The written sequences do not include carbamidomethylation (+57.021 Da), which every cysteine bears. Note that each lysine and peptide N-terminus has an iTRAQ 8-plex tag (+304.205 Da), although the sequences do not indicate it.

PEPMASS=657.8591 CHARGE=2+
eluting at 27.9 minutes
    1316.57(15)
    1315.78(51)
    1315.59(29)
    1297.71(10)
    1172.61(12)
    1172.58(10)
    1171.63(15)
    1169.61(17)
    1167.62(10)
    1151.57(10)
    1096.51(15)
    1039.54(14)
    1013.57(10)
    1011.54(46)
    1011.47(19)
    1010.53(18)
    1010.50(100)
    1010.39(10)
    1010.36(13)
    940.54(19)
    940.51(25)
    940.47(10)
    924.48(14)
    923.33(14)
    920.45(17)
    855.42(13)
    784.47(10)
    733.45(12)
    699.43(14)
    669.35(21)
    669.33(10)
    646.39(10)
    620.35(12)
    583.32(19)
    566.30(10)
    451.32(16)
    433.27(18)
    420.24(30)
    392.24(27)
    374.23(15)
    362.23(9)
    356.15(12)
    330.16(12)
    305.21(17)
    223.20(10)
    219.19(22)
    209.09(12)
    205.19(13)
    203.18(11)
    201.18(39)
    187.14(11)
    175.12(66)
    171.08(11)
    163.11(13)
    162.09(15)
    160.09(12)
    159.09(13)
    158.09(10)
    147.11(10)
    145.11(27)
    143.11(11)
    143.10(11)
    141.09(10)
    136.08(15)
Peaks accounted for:
- y1+, 175.12
- b1+, 392.24
- b3+, 669.35
- cleaved tag, 305.21
- imm(Y), 136.08
- b6+, 1039.54
- b4+, 855.42
- imm(W), 159.09
- y1-NH3+, 158.09
Sequence: SYNWAITR, probability 0.98
Theoretical neutral mass: 1313.7035 Da | Cleavages seen: 5 of 7 | Protein match: Small ribosomal subunit protein mS26 (MRPS26, A0ABI7XYE5) | Protein positions: 186-193 | Taxon: Felis catus | Neutral mass: 1313.704 Da | Order taken from the database: Y2-N3, A5-I6

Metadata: Source organism: Felis catus. The sample: time: 7 days post-infection. Proteolytic enzyme: trypsin. What were the spectra measured on? TripleTOF 5600.